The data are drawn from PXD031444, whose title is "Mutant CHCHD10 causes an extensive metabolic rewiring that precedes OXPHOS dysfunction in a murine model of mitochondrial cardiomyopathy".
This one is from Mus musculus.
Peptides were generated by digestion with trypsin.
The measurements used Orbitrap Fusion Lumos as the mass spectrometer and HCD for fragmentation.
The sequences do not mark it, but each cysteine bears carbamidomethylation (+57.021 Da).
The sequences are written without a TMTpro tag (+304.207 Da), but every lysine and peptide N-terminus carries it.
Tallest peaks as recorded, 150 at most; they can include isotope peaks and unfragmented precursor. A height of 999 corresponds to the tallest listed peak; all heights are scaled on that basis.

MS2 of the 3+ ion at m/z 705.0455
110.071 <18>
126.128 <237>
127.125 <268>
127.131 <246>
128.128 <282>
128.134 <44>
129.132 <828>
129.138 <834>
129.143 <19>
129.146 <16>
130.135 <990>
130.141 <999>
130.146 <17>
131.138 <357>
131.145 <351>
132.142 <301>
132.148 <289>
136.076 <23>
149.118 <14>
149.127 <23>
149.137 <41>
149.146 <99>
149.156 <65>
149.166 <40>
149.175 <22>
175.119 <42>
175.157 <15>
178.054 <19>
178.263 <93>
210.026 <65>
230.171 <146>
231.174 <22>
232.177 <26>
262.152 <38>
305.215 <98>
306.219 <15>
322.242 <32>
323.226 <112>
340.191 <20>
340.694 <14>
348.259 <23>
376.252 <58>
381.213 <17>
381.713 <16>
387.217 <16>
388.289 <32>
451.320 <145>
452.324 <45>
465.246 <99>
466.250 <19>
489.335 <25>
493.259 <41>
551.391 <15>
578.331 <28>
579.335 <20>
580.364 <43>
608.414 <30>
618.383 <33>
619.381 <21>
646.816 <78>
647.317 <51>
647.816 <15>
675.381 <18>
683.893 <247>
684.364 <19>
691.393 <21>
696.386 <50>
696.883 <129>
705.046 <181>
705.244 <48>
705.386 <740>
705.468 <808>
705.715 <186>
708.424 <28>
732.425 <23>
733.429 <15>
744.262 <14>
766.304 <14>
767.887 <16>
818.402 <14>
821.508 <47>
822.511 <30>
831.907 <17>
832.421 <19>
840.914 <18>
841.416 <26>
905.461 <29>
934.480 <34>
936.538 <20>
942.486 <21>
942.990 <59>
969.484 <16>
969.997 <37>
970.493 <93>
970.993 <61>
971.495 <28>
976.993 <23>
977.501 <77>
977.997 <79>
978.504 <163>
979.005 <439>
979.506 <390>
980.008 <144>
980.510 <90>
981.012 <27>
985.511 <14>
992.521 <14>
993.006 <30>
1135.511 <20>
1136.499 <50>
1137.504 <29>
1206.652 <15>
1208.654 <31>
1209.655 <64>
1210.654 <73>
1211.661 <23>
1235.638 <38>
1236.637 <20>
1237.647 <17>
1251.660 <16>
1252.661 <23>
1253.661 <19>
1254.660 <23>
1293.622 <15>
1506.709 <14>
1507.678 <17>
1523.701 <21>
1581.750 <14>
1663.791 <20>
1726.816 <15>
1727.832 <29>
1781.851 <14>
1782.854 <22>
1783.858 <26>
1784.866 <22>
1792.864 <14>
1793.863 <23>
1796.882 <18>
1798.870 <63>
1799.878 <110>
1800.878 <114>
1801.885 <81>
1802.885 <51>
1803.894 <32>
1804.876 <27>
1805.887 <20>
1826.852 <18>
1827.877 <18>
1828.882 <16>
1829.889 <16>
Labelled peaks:
451.32,y1 +K
580.36,y2 +E
708.42,y3 +Q
821.51,y4 +L
936.54,y5 +D
376.25,b1 +A
489.34,b2 +L
618.38,b3 +E
732.43,b4 +N
646.82,b8^2
831.91,b11^2 +LQE
691.39,y3-NH3
348.26,a1
705.05,precursor^3
305.22,tag ion
126.13,tag reporter
127.13,tag reporter
127.13,tag reporter
128.13,tag reporter
128.13,tag reporter
129.13,tag reporter
129.14,tag reporter
129.14,tag reporter
129.15,tag reporter
130.14,tag reporter
130.14,tag reporter
130.15,tag reporter
131.14,tag reporter
131.15,tag reporter
132.14,tag reporter
132.15,tag reporter
306.22,tag ion+i
452.32,y1+i
619.38,b3+i
647.32,b8^2+i
647.82,b8^2+2i
733.43,b4+i
822.51,y4+i
Proposed sequence: ALENCREDLQEK (fairly confident)
PTMs: only the fixed ones
Formula: C76[13C]14H151N21[15N]4O30S
Intensity explained: 51%
Backbone bonds with an ion: 9 of 11
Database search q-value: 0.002
Protein match: Carbonyl reductase [NADPH] 3 (Cbr3, Q8K354)
Position in protein: 146-157
Precursor neutral mass: 2112.115 Da
Order taken from the database: C5-E7